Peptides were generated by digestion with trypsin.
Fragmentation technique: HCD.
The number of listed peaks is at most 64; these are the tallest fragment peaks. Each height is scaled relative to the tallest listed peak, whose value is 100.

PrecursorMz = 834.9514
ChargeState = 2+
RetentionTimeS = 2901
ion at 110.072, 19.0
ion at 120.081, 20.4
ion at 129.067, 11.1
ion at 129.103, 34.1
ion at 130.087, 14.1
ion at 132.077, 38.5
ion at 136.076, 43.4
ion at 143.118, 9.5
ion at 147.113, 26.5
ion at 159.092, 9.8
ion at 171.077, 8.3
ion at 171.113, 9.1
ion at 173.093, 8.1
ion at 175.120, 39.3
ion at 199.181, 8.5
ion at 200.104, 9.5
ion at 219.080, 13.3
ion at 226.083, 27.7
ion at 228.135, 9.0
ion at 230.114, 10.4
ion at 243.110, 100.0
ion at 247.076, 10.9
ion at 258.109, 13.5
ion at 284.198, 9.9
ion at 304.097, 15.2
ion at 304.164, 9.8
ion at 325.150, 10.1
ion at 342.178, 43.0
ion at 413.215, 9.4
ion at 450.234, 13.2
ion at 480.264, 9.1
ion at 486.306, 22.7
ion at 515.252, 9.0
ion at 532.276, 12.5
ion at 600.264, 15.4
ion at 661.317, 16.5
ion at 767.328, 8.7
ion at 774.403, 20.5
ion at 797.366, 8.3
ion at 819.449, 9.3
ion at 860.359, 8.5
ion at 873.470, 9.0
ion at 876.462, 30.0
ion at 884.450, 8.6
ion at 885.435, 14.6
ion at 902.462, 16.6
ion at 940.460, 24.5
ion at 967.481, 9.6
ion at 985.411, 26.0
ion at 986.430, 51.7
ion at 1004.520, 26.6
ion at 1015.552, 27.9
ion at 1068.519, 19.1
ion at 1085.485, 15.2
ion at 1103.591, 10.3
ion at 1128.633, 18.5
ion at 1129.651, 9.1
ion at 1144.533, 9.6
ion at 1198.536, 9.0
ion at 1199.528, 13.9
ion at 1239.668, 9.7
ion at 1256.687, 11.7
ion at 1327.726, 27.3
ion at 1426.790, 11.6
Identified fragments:
243.11: b2
342.18: b3
129.10: y1-H2O
1015.55: y8
226.08: b2-NH3
1327.73: y11
147.11: y1
774.40: y6
1128.63: y9
902.46: y7
661.32: y5
885.44: y7-NH3
130.09: y1-NH3
532.28: y4
1256.69: y10
1426.79: y12
325.15: b3-NH3
1239.67: y10-NH3
413.22: b4
515.25: y4-NH3
884.45: y7-H2O
Assignment: NQVAQLLQLEQEQK (99%)
Monoisotopic mass: 1667.8842 Da
Error: +2.4 ppm
Backbone bonds with an ion: 10 of 13
Precursor neutral mass: 1667.888 Da
Stretches of unproven order: N1-Q2, Q11-Q13